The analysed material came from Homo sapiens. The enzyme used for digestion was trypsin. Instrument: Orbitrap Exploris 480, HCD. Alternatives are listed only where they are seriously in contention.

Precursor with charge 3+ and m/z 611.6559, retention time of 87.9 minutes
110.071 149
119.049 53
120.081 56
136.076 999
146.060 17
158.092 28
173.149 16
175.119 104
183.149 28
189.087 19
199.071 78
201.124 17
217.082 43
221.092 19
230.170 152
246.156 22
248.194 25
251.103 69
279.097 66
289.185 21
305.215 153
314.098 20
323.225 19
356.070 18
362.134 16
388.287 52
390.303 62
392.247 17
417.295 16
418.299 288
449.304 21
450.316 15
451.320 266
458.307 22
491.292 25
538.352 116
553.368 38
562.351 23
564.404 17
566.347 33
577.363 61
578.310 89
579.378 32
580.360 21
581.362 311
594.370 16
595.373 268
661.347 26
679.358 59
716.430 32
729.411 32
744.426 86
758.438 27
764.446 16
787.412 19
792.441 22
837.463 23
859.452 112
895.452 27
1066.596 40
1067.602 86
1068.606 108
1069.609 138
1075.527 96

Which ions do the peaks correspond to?
451.320 is y1 +K[+304.2071], 538.352 is y2 +S, 595.373 is y3 +G, 758.438 is y4 +Y, 418.299 is b1 +[+304.2071]-L, 581.362 is b2 +Y, 744.426 is b3 +Y, 859.452 is b4 +D, 1075.527 is b6 +TD, 577.363 is y3-H2O, 289.185 is y3-H2O++, 390.303 is a1, 553.368 is a2, 716.430 is a3, 189.087 is int(DT-CO), 199.071 is int(DT-H2O), 217.082 is int(DT), 221.092 is int(YG), 251.103 is int(YD-CO), 279.097 is int(YD), 136.076 is immonium Y, 305.215 is whole tag

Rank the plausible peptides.
1) [+304.2071]-LYYDTDYGSK[+304.2071] 0.99

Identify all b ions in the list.
b1, b2, b3, b4 and b6.

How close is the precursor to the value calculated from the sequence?
The m/z calculates to 611.6569, so the error is -1.7 ppm.

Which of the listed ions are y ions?
y1, y2, y3 and y4.